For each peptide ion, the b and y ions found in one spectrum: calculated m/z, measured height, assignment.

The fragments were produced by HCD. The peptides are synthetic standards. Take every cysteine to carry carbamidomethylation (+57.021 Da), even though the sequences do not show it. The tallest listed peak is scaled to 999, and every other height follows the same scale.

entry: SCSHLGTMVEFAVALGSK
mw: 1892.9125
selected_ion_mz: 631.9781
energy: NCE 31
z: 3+
masses: [147.113,234.145,248.070,287.682,291.166,372.161,396.734,404.250,437.681,472.161,475.287,487.215,551.736,574.356,585.245,625.271,642.266,645.393,660.789,743.314,792.461,874.355,921.504,973.423,1020.572,1102.466,1320.571]
heights: [150,130,30,30,500,40,60,470,110,130,879,110,140,939,220,70,110,979,60,460,999,849,689,410,120,529,30]
annotation: ["y1","y2","b2","y6++","y3","b7++","y8++","y4","b8++","b4","y5","b9++","b10++","y6","b5","b11++","b6","y7","b12++","b7","y8","b8","y9","b9","y10","b10","b12"]

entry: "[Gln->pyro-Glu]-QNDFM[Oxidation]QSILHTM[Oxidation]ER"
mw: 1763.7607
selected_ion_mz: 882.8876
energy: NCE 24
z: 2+
masses: [175.119,341.109,451.197,488.178,552.245,565.785,635.213,639.302,689.304,712.837,763.272,770.350,802.388,850.304,915.472,1002.504,1130.562,1213.531,1314.578]
heights: [210,70,170,460,609,110,599,290,999,759,340,120,939,300,270,470,350,410,110]
annotation: ["y1","b3","y3","b4","y4","y9++","b5","y10++","y5","y11++","b6","y12++","y6","b7","y7","y8","y9","b10","b11"]

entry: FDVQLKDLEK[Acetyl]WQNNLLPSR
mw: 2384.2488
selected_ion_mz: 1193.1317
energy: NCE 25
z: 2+
masses: [359.204,472.288,490.230,603.314,699.415,813.458,846.436,891.979,941.516,948.521,959.520,1012.550,1062.084,1088.562,1127.596,1258.668,1297.701,1426.744,1539.828,1654.855,1782.950]
heights: [999,240,80,250,60,80,210,70,250,100,80,100,709,120,250,110,240,110,180,220,70]
annotation: ["y3","y4","b4","b5","y6","y7","b7","y14++","y8","y15++","b8","y16++","y17++","b9","y9","b10","y10","y11","y12","y13","y14"]

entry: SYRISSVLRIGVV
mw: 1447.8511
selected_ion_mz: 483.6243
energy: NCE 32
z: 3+
masses: [118.086,217.155,251.103,304.164,387.260,407.204,520.288,531.806,543.361,588.348,599.885,607.320,616.859,656.445,666.393,681.417,694.352,755.514,793.420,842.546,906.504,929.578]
heights: [470,40,30,10,10,80,40,310,180,30,130,70,999,659,819,50,290,90,100,70,20,20]
annotation: ["y1","y2","b2","b5++","y4","b3","b4","b9++","y5","b10++","y11++","b5","b11++","y6","b12++","y12++","b6","y7","b7","y8","b8","y9"]

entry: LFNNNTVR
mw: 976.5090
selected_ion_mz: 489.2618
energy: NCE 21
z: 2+
masses: [175.119,261.160,274.187,359.186,375.203,375.235,432.720,603.321,717.364,864.432]
heights: [70,340,30,100,40,20,200,130,999,160]
annotation: ["y1","b2","y2","y6++","b3","y3","y7++","y5","y6","y7"]

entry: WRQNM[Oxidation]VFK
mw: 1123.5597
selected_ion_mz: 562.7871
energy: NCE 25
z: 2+
masses: [147.113,294.181,343.188,366.666,393.250,416.200,489.734,540.285,585.289,732.325,782.387,831.393,978.461]
heights: [705,940,59,411,118,353,176,59,59,235,118,999,764]
annotation: ["y1","y2","b2","b5++","y3","b6++","b7++","y4","b4","b5","y6","b6","b7"]

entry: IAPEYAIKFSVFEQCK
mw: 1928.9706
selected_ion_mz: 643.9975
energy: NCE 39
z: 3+
masses: [147.113,185.128,282.181,307.143,411.224,435.202,564.245,574.287,586.792,645.324,678.853,711.313,760.384,810.381,824.906,873.432,897.413,1044.482,1172.577,1285.661]
heights: [552,492,30,999,30,298,447,328,134,60,60,879,89,268,45,45,611,626,328,89]
annotation: ["y1","b2","b3","y2","b4","y3","y4","b5","y9++","b6","y11++","y5","y12++","y6","y13++","y14++","y7","y8","y9","y10"]

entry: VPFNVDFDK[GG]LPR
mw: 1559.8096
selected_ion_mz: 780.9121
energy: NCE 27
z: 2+
masses: [175.119,197.128,272.172,344.197,385.256,458.240,552.296,557.308,609.317,627.394,672.335,682.852,731.378,742.421,819.404,889.489,934.430,1004.516,1103.584,1176.568,1217.627,1289.652,1364.696,1461.749]
heights: [20,120,170,60,50,180,10,110,50,140,70,100,999,90,20,160,50,490,210,20,270,60,230,20]
annotation: ["y1","b2","y2","b3","y3","b4","y8++","b5","y9++","y4","b6","y10++","y11++","y5","b7","y6","b8","y7","y8","b9","y9","b10","y10","y11"]

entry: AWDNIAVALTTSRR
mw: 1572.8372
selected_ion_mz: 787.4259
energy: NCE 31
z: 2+
masses: [175.119,258.124,373.151,402.738,452.272,487.194,487.791,519.300,544.333,600.278,601.354,620.347,658.868,671.315,733.432,751.907,770.383,804.469,841.420,903.537,974.574,1087.658,1316.728,1399.733]
heights: [210,140,60,20,20,160,70,40,50,110,999,40,160,50,60,50,100,120,20,100,160,20,20,70]
annotation: ["y1","b2","b3","y7++","y8++","b4","y9++","y4","y10++","b5","y11++","y5","y12++","b6","y6","y13++","b7","y7","b8","y8","y9","y10","y12","b13"]

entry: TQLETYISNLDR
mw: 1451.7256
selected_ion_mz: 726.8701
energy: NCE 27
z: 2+
masses: [175.119,230.114,290.146,343.198,403.230,472.240,517.273,573.288,604.305,612.317,676.346,717.389,736.351,849.435,880.452,981.500,1110.543,1223.627]
heights: [80,999,40,260,30,110,70,40,390,10,10,330,50,30,310,490,450,679]
annotation: ["y1","b2","y2","b3","y3","b4","y4","b5","y5","y10++","y11++","y6","b6","b7","y7","y8","y9","y10"]

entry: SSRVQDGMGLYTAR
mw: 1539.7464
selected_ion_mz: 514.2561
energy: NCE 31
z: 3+
masses: [175.071,175.119,246.156,255.637,279.653,312.179,331.172,337.167,347.204,365.678,430.241,431.198,459.709,510.267,558.299,623.351,673.326,680.373,683.848,727.364,730.348,811.413,861.388,868.435,918.410,983.461,1031.494]
heights: [10,80,60,70,10,20,40,20,300,60,30,10,20,999,50,170,120,759,20,10,420,70,120,40,310,20,60]
annotation: ["b2","y1","y2","y4++","b5++","y5++","b3","b6++","y3","b7++","b4","b8++","b9++","y4","b5","y5","b6","y6","y12++","y13++","b7","y7","b8","y8","b9","y9","b10"]

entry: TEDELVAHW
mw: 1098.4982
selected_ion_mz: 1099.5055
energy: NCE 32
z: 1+
masses: [205.097,231.098,342.156,346.124,413.193,475.167,512.262,588.251,625.346,687.320,754.388,758.357,895.416]
heights: [30,70,999,160,460,250,140,230,50,120,50,90,180]
annotation: ["y1","b2","y2","b3","y3","b4","y4","b5","y5","b6","y6","b7","b8"]

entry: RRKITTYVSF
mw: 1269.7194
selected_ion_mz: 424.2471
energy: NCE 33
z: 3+
masses: [166.086,253.118,313.210,328.222,378.746,460.277,509.811,553.327,756.484,919.547]
heights: [999,430,20,20,110,869,589,240,20,60]
annotation: ["y1","y2","b2","b5++","b6++","b7++","b8++","b9++","b6","b7"]